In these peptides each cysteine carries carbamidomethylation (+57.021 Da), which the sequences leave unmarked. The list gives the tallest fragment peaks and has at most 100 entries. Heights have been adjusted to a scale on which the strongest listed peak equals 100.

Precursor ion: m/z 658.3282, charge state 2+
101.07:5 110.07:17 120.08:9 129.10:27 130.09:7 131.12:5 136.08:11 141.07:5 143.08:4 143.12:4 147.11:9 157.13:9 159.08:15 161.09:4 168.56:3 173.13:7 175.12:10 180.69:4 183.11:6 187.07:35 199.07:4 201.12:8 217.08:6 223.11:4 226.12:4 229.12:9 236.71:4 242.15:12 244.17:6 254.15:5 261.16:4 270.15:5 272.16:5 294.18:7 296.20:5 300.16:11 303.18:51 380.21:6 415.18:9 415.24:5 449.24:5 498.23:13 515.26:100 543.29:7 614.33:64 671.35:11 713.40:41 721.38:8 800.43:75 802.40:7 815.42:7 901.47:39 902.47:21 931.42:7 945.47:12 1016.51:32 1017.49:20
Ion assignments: [(175.12, "y1"), (303.18, "y3"), (515.26, "y5"), (614.33, "y6"), (713.40, "y7"), (800.43, "y8"), (901.47, "y9"), (1016.51, "y10"), (187.07, "b2"), (300.16, "b3"), (415.18, "b4"), (498.23, "y5-NH3"), (159.08, "a2"), (272.16, "a3"), (199.07, "internal DT-H2O"), (201.12, "internal LD-CO"), (217.08, "internal DT"), (229.12, "internal LD"), (296.20, "internal VVP")]
Candidate: GELDTSVVPN[Deamidated]GAR - 0.98
Mods: deamidation on N10
Precursor mass error: +0.2 ppm
Bond coverage: 9 of 12
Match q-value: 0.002
From protein: Mitochondrial outer membrane protein porin (POR1, P83781)
Residues: 96-108
Species: Candida albicans
Measured neutral mass: 1314.642 Da

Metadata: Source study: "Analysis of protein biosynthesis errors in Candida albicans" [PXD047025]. The sample is from Candida albicans. Recorded for this sample: strain: T0; genotype: wild type; material: cells; medium: YPD; time: exponential phase (OD 1.0-1.5). Digestion of the proteins employed trypsin. Measured on Q Exactive.